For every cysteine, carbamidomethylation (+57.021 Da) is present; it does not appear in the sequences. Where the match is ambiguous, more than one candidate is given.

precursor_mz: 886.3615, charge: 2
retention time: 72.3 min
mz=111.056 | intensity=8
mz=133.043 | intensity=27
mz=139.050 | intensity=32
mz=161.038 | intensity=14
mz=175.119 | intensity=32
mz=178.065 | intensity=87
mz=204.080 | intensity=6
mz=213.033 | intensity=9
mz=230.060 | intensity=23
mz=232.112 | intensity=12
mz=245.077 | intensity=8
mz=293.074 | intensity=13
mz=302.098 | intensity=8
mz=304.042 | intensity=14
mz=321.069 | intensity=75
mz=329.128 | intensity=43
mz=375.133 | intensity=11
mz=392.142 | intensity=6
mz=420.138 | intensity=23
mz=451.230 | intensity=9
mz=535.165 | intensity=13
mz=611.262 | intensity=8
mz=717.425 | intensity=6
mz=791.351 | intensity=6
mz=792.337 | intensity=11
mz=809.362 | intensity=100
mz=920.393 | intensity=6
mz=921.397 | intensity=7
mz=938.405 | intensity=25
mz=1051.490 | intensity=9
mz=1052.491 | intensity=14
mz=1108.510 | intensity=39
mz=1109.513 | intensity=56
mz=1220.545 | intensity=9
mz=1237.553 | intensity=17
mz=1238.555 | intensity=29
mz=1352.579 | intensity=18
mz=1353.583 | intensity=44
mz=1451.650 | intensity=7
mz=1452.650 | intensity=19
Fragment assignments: y(1) +R at 175.119; y(3) +FE at 451.230; y(4) +C at 611.262; y(6) +PT at 809.362; y(7) +E at 938.405; y(8) +L at 1051.490; y(9) +G at 1108.510; y(10) +E at 1237.553; y(11) +D at 1352.579; y(12) +V at 1451.650; b(2) +CC at 321.069; b(3) +V at 420.138; b(4) +D at 535.165; y(6)-H2O at 791.351; y(6)-NH3 at 792.337; y(7)-H2O at 920.393; a(1) at 133.043; a(2) at 293.074; a(3) at 392.142; int(DE) at 245.077; int(DEG) at 302.098; int(CVD) at 375.133; y(7)-H2O M+1 at 921.397
Candidate: CCVDEGLEPTCFER [0.99]
Chemical formula: C71H110N20O27S3 | Error: +4.1 ppm | Explained intensity: 53% | Bond coverage: 10 of 13 | From protein: Dimethylaniline monooxygenase [N-oxide-forming] 2 (Fmo2, Q8K2I3) | Protein positions: 20-33 | Measured neutral mass: 1770.708 Da

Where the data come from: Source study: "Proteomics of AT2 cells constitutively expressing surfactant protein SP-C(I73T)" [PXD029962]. In terms of species, the sample is from Mus musculus. Sample details: strain: C57BL/6J; material: isolated lung alveolar type 2 cells; genotype: Sftpc I73T knock-in (I73T/CreERT). The sample was digested using trypsin. These are HCD spectra acquired on Q Exactive HF.